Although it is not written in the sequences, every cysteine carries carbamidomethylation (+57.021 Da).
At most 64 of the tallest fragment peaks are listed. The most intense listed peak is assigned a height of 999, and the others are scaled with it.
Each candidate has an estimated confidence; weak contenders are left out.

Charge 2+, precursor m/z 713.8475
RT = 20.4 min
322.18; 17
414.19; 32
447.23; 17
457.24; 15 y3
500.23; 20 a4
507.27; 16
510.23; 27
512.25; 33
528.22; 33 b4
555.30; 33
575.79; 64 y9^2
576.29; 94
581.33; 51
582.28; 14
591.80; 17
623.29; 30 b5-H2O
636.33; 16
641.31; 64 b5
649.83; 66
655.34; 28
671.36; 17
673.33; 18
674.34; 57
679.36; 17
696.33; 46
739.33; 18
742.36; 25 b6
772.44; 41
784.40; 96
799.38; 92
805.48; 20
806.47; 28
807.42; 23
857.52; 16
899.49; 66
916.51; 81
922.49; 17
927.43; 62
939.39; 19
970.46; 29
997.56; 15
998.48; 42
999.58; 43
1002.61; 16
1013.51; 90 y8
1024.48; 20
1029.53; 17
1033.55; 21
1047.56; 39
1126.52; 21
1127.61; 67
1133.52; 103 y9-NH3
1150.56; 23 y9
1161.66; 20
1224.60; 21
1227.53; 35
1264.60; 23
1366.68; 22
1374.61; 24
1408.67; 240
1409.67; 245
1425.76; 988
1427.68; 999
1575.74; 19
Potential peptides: {"EFHNLTNNYFK": 0.90}
Intensity explained: 10%
Backbone bonds with an ion: 6 of 10
Neutral mass: 1425.680 Da

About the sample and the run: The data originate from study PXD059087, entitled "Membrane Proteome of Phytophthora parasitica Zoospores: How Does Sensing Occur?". Sample source (organism): Phytophthora nicotianae. The sample: material: zoospore flagella membrane fraction; time: zoospore stage; medium: V8 liquid medium, then 2% water agar for 7 days, zoospores released in water; extract: membrane-enriched (Mem-PER), SDS-PAGE gel band in-gel tryptic digest. For digestion, trypsin was used. MS/MS acquired on timsTOF Pro.